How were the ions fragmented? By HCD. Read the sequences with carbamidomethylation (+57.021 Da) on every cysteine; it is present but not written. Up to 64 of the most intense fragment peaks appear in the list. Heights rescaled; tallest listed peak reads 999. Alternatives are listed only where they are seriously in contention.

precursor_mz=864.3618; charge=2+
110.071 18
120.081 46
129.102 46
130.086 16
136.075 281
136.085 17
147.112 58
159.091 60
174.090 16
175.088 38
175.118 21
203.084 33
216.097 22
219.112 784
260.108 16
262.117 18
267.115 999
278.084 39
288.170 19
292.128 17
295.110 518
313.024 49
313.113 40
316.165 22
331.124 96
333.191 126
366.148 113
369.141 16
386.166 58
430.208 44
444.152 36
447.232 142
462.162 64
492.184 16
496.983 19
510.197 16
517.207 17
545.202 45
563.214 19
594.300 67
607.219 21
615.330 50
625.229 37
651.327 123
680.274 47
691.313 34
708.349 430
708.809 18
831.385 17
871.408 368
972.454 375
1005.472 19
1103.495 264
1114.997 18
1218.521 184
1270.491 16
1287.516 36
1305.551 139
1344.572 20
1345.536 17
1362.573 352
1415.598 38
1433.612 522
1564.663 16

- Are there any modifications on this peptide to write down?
  No reportable modification.

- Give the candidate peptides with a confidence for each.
  YMAGSDMTYGGFNWK
Reliability: 99%

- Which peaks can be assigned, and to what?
  120.081	imm. F
129.102	y1-H2O
130.086	y1-NH3
136.075	imm. Y
147.112	y1
159.091	imm. W
175.088	int. MA-CO
203.084	int. MA
216.097	int. AGS
260.108	int. MAG
262.117	int. FN
267.115	a2
295.110	b2
316.165	y2-NH3
331.124	int. AGSD
333.191	y2
366.148	b3
430.208	y3-NH3
447.232	y3
510.197	b5
594.300	y4
607.219	b6-H2O
625.229	b6
651.327	y5
691.313	y6-NH3
708.349	y6
871.408	y7
972.454	y8
1103.495	y9
1218.521	y10
1305.551	y11
1344.572	y12-H2O
1345.536	y12-NH3
1362.573	y12
1415.598	y13-H2O
1433.612	y13
1564.663	y14

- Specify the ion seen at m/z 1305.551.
  The m/z 1305.551 peak is y11, meaning the last 11 residues (SDMTYGGFNWK), charge 1+.

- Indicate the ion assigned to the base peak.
  m/z 267.115 is labelled a2, which refers to the first 2 residues (YM), charge 1+, minus CO.